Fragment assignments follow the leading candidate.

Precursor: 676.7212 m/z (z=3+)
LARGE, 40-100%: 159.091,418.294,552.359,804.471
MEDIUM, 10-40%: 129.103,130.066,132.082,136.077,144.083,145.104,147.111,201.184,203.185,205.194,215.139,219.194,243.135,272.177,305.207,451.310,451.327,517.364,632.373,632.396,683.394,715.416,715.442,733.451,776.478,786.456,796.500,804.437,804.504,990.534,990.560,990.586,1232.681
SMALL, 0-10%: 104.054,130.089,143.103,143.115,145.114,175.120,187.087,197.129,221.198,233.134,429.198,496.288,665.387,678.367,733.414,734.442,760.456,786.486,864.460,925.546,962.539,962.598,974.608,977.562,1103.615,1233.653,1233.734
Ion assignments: 451.310 (y1 +K(itraq8)); 552.359 (y2 +T); 683.394 (y3 +M); 796.500 (y4 +I); 925.546 (y5 +E); 418.294 (b1 +(itraq8)-L); 517.364 (b2 +V); 632.396 (b3 +D); 733.451 (b4 +T); 804.471 (b5 +A); 990.560 (b6 +W); 1232.681 (b8 +LE); 665.387 (y3-18); 715.442 (b4-18); 786.456 (b5-18); 776.478 (a5); 215.139 (internal LE-28); 243.135 (internal LE); 104.054 (immonium M); 159.091 (immonium W)
Sequences that fit:
* (itraq8)-LVDTAWLEIMTK(itraq8) [very high]
Chemical formula: C79[13C]14H154N20[15N]2O25S | Explained intensity: 52% | Bonds covered: 11 of 11 | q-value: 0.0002

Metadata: Derived from Felis catus. Recorded for this sample: time: 7 days post-infection. The proteins were cleaved with trypsin. The measurements were made on TripleTOF 5600.